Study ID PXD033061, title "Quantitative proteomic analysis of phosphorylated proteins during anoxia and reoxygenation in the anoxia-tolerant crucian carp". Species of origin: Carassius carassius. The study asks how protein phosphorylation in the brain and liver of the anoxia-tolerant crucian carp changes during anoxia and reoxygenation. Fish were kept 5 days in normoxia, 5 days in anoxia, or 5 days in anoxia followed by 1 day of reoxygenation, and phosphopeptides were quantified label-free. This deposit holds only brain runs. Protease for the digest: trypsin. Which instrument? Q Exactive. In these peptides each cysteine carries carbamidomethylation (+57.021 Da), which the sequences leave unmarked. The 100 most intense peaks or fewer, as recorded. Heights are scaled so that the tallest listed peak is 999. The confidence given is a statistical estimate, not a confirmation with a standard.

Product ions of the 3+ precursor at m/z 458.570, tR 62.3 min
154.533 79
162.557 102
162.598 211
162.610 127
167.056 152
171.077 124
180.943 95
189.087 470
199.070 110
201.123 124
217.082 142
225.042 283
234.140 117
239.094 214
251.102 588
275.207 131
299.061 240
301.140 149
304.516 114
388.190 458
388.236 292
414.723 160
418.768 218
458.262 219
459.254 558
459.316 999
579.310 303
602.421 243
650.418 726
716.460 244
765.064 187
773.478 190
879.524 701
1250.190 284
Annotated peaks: 275.207 is y2 | 602.421 is y5 | 716.460 is y6 | 879.524 is y7 | 579.310 is y9 2+ | 217.082 is b2 | 199.070 is b2-H2O | 189.087 is a2
Possible sequences:
1. DTDYYNTLLKK - 0.99
Modifications: none
Chemical formula: C62H96N14O21
Calculated monoisotopic mass: 1372.6874 Da
Bonds covered: 5 of 10
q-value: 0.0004
Order not shown by the fragments: D1-T2, D3-Y4, T7-L9